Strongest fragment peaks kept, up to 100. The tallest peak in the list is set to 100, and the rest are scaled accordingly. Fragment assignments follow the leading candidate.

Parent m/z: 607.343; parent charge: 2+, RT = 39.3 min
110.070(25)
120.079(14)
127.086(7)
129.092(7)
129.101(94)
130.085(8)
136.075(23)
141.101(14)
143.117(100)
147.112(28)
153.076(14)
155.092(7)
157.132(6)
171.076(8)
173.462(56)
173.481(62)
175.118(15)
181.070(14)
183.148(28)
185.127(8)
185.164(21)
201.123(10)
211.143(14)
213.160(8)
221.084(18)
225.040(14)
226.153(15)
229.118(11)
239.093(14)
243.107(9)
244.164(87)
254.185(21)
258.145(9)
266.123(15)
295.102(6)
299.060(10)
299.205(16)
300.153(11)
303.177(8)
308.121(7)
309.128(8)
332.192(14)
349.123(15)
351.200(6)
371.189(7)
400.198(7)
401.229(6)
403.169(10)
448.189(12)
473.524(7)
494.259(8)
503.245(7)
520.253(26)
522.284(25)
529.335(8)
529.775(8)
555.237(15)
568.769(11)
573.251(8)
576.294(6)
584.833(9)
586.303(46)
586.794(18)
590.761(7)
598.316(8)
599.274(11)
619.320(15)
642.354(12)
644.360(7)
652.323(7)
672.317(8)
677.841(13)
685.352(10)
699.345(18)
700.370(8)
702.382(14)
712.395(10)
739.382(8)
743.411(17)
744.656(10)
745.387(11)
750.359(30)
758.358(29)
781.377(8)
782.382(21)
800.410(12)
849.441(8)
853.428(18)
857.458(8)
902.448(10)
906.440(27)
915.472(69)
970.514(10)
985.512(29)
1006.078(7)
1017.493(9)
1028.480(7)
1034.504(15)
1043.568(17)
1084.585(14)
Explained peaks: 147.112 -> y1 +K | 244.164 -> y2 +P | 529.335 -> y5 +VSV | 644.360 -> y6 +D | 915.472 -> y9 +GDV | 1043.568 -> y10 +K | 522.284 -> y10^2 | 299.205 -> b2 +[Carbamidomethyl]-LK | 685.352 -> b6 | 970.514 -> b9 +VSV | 129.101 -> y1-H2O | 130.085 -> y1-NH3 | 226.153 -> y2-H2O | 853.428 -> b8-H2O | 143.117 -> a1
Candidate peptides: {"[Carbamidomethyl]-LKGDVDVSVPK": "leaning"}
Observed mass: 1212.671 Da

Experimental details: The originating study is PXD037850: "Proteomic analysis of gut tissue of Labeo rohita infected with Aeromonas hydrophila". This sample is of Labeo rohita origin. Peptides were generated by digestion with trypsin. Instrument and fragmentation method: Orbitrap Fusion, HCD.